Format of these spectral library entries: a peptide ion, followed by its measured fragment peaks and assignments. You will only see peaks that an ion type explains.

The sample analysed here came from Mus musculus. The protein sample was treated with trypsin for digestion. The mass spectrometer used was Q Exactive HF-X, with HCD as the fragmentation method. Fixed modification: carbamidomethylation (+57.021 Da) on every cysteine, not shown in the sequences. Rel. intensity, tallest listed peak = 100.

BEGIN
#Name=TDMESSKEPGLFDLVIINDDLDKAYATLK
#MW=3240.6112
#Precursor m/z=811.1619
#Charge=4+
MZ, RelativeIntensity, annotation
104.0533, 24, immonium M
120.0814, 27, immonium F
129.1026, 24, y1-H2O+
130.0868, 5, y1-NH3+
136.0760, 6, immonium Y
147.1128, 8, y1+
155.0813, 5, int(PG)
185.1649, 14, int(LV-CO)
189.0871, 13, a2+
199.1813, 9, int(II-CO)
213.1594, 12, int(LV)
217.0822, 39, b2+
227.1755, 9, int(II)
228.1337, 7, int(IN)
229.1177, 9, int(DL)
260.1968, 8, y2+
261.0906, 11, int(ME)
263.1049, 8, int(FD)
328.1866, 11, int(DLV)
330.1118, 6, b3-H2O+
348.1241, 16, b3+
361.2455, 7, y3+
376.1855, 9, int(LFD)
432.2099, 8, int(ESSK)
475.2522, 7, int(FDLV)
477.1647, 11, b4+
530.2623, 16, int(PGLFD)
595.3396, 6, y5+
666.3763, 5, y6+
683.8472, 29, y12++
719.3151, 23, b13++
740.3868, 56, y13++
775.8569, 7, b14++
778.7575, 8, y21+++
794.4713, 10, y7+
796.9305, 100, y14++
825.3939, 5, b15++
846.4666, 60, y15++
903.0032, 16, y16++
908.3671, 24, b8+
909.5115, 8, y8+
951.5036, 8, y17-H2O++
960.5233, 31, y17++
1009.1769, 6, y27+++
1034.0537, 14, y18++
1062.4310, 8, b10+
1119.5961, 5, y10-H2O+
1137.6136, 8, y10+
1157.5026, 5, b11-H2O+
1167.6290, 19, y21++
1175.5374, 19, b11+
1252.6388, 10, y11+
1366.7045, 18, y12+
1437.6250, 9, b13+
1479.7672, 8, y13+
END
Confidence: near certain

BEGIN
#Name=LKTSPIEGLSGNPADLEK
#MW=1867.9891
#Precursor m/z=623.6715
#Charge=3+
MZ, RelativeIntensity, annotation
102.0555, 18, immonium E
129.1025, 100, y1-H2O+
130.0867, 19, y1-NH3+
147.1130, 38, y1+
242.1871, 14, b2+
336.6820, 26, y6++
389.2403, 10, y3+
504.2698, 10, y4+
575.3056, 10, y5+
672.3561, 83, y6+
786.3995, 19, y7+
826.4708, 37, b8+
843.4207, 36, y8+
930.4543, 51, y9+
1100.5693, 13, y11+
END
Confidence: near certain